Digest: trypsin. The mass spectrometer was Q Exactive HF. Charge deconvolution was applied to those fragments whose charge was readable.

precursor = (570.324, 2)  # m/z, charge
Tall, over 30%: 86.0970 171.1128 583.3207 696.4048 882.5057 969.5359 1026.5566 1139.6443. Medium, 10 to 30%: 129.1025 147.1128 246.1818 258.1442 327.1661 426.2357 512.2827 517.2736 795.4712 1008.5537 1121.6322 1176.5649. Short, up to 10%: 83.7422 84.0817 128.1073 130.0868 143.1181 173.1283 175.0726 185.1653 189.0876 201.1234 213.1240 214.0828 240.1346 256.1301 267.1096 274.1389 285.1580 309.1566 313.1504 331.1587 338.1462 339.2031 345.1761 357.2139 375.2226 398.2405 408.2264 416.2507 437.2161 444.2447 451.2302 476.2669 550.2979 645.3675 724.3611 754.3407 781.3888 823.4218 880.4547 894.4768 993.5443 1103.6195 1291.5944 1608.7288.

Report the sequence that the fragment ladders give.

The precursor has m/z 570.324 and charge 2+, which gives a neutral mass of 1138.633 Da.

y series, C-terminal end first, starting from the mass of water plus a proton (19.018):
y1 147.1128: +128.0950 = K
y2 246.1818: +99.0690 = V
y3 375.2226: +129.0408 = E
y4 512.2827: +137.0601 = H
y5 583.3207: +71.0380 = A
y6 696.4048: +113.0841 = L/I
y7 795.4712: +99.0664 = V
y8 882.5057: +87.0345 = S
y9 969.5359: +87.0302 = S
y10 1026.5566: +57.0207 = G
Interval from the last y ion to the full peptide (MH+): 113.08 = L/I

b series | from N-terminus | start H+ (1.007):
b2 171.1128: +170.1055 = a gap that could be A + V, or G + L/I
b3 258.1442: +87.0314 = S
b4 345.1761: +87.0319 = S
b5 444.2447: +99.0686 = V
b(n) 894.4768: +450.2321 = residues left unassigned
b(n) 993.5443: +99.0675 = V
Gap between the last b ion and the whole peptide (MH+, less water): 128.09 = K

The matched sequence, IGSSVIAHEVK, has a theoretical mass of 1138.635 Da. Note that the steps do not separate L from I.

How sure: secure, 99%
Fragment matches: y(10) 1026.5566, imm. L/I 86.0970, p 1139.6443, y(6) 696.4048, y(9) 969.5359, y(5) 583.3207, b(2) 171.1128, y(8) 882.5057, y(4) 512.2827, y(7) 795.4712, y(1) 147.1128, y(2) 246.1818, b(3) 258.1442, y(1)-H2O 129.1025, y(10)-H2O 1008.5537, b(4)-H2O 327.1661, b(5)-H2O 426.2357, y(9)-H2O++ 476.2669, y(7)++ 398.2405, a(2) 143.1181, a(5) 416.2507, b(9) 894.4768, b(5) 444.2447, int GSSV 331.1587, int IAHE 451.2302, int SSV-H2O 256.1301, y(3) 375.2226, b(3)-H2O 240.1346, y(1)-NH3 130.0868, int AHE 338.1462, y(3)-H2O 357.2139, b(10) 993.5443, int HE 267.1096, int AHEV 437.2161, imm. K-NH3 84.0817, int SS 175.0726, int SSV 274.1389, b(4) 345.1761